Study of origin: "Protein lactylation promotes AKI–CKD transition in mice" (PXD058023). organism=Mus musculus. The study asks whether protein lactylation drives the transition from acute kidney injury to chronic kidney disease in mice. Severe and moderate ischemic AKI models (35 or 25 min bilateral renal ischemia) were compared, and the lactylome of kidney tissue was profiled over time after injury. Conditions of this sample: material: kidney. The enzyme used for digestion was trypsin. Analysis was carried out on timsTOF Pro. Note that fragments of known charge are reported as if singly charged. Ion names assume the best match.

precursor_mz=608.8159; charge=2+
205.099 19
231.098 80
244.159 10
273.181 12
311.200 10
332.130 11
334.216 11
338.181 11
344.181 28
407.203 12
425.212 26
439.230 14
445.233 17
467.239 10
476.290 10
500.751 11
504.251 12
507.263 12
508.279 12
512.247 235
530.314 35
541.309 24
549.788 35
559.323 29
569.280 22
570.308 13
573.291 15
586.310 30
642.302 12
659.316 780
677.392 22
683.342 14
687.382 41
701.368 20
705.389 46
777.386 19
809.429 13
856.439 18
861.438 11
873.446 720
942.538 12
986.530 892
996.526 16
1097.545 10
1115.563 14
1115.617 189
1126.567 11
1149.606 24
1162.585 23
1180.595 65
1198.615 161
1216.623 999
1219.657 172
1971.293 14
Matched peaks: 231.098 b2, 338.181 y2, 344.181 b3, 407.203 y3-H2O, 425.212 y3, 512.247 y4, 659.316 y5, 687.382 b5-H2O, 705.389 b5, 861.438 b7-H2O, 873.446 y6, 986.530 y7, 1115.563 y8, 1216.623 precursor
Proposed sequence: TEIK[+86.0368]FSSYR, probability 0.90
PTMs: hydroxyisobutyrylation on K4 | Calculated monoisotopic mass: 1215.6136 Da | Backbone bonds with an ion: 7 of 8 | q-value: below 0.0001 | From protein: Prostaglandin E synthase 2 (Ptges2, Q8BWM0) | Location: 137-145 | Neutral mass: 1215.617 Da | Order taken from the database: Y8-R9